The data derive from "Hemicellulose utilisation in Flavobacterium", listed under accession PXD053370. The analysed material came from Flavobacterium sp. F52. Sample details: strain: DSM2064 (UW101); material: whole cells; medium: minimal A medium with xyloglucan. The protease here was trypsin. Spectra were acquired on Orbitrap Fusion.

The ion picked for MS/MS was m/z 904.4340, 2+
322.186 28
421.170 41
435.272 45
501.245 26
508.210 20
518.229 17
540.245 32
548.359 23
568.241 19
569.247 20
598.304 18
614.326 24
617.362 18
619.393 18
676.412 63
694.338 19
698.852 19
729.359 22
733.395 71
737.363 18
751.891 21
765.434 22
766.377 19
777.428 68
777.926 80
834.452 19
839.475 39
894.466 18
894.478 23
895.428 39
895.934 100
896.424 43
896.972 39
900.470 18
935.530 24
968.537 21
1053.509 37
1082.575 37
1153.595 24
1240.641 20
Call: FGTDFSADQYGAIIFR
Est. probability: 99%
Could also be: nothing close
Mass error: -2.4 ppm; Intensity explained: 42%; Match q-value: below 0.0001; Neutral mass: 1806.853 Da
Ion assignments: 322.186 [y2] | 421.170 [b4] | 435.272 [y3] | 540.245 [a5] | 548.359 [y4] | 568.241 [b5] | 619.393 [y5] | 676.412 [y6] | 839.475 [y7] | 895.428 [precursor-H2O++] | 895.934 [precursor-NH3++] | 1082.575 [y9] | 1153.595 [y10] | 1240.641 [y11]